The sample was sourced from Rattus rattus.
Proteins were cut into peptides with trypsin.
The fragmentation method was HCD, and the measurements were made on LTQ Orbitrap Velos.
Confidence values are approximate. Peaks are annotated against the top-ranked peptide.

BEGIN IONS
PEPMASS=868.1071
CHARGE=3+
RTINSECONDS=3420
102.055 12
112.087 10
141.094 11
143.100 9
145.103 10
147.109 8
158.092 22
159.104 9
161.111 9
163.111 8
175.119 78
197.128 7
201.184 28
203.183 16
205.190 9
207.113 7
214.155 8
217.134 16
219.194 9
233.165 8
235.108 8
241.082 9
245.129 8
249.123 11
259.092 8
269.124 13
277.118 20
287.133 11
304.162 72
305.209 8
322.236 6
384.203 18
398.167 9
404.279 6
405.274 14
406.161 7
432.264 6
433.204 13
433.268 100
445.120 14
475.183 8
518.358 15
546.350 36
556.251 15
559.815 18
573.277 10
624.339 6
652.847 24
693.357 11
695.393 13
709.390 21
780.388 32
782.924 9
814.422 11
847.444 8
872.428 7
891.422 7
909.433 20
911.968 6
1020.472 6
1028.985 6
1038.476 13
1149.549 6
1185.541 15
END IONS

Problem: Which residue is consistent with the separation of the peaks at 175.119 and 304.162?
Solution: The gap equals 129.043 and corresponds to glutamate (E), which has a residue mass of 129.043.

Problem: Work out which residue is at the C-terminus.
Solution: Arginine, i.e. R.

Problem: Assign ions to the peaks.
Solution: imm. E 102.055 | imm. R-17 112.087 | y1-17 158.092 | y1 175.119 | SF-28 internal 207.113 | PF-28 internal 217.134 | SF internal 235.108 | EE-18 internal 241.082 | PF internal 245.129 | FE-28 internal 249.123 | EE internal 259.092 | FE internal 277.118 | y2-17 287.133 | y2 304.162 | tag ion 305.209 | a1 405.274 | FEE internal 406.161 | y3 433.204 | b1 433.268 | a2 518.358 | b2 546.350 | b7(2+) 559.815 | PFRGD internal 573.277 | b8(2+) 624.339 | b9(2+) 652.847 | y5 693.357 | b10(2+) 709.390 | y6 780.388 | b11(2+) 782.924 | b12(2+) 847.444 | y7-18 891.422 | y7 909.433 | b13(2+) 911.968 | y8-18 1020.472 | y8 1038.476 | y9 1185.541

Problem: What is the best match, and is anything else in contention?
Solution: (+304.21)-QLPFRGDEGIFEESFIEER
Match confidence: very high
Other candidates: none

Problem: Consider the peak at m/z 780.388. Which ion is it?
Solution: mz=780.388; ion=y6; description=the last 6 residues (SFIEER), charge 1+